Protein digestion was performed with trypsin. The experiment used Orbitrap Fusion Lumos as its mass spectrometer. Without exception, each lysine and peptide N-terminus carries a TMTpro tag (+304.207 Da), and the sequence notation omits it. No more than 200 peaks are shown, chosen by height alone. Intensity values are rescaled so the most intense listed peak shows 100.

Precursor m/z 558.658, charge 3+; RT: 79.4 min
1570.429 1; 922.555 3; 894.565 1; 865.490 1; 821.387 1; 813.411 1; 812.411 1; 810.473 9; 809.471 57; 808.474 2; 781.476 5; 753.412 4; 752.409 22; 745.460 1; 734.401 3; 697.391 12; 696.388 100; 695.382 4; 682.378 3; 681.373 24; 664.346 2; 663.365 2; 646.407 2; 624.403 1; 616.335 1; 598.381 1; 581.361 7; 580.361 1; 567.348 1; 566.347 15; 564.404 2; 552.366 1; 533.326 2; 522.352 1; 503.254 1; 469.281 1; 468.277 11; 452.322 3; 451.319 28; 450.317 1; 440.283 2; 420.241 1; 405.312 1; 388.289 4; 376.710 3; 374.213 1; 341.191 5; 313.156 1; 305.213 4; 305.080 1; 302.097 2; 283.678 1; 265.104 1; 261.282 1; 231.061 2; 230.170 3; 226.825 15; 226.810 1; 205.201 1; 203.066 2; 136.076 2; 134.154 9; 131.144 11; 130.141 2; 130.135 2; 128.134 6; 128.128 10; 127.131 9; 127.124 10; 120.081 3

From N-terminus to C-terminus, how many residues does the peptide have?
Peptide length = 9 residues.

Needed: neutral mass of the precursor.
Take the m/z, subtract 1.00728, multiply what remains by 3, and you get 1672.952 Da.

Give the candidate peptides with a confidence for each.
YLDLIAN[+0.9840]DK, 99%

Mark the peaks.
ion	m/z
reporter	127.124
reporter	127.131
reporter	128.128
reporter	128.134
reporter	130.135
reporter	130.141
reporter	131.144
reporter	134.154
immonium Y	136.076
internal-N[+0.9840]D-CO	203.066
internal-N[+0.9840]D	231.061
y2++	283.678
internal-AN[+0.9840]D	302.097
cleaved tag	305.213
y3++	341.191
y4++	376.710
a1	440.283
y1	451.319
y1 iso1	452.322
b1	468.277
b1 iso1	469.281
y2	566.347
y2 iso1	567.348
b2	581.361
y3-H2O	663.365
y3-NH3	664.346
y3	681.373
y3 iso1	682.378
b3	696.388
b3 iso1	697.391
y4-H2O	734.401
y4	752.409
y4 iso1	753.412
a4	781.476
b4	809.471
b4 iso1	810.473
y5	865.490
a5	894.565
b5	922.555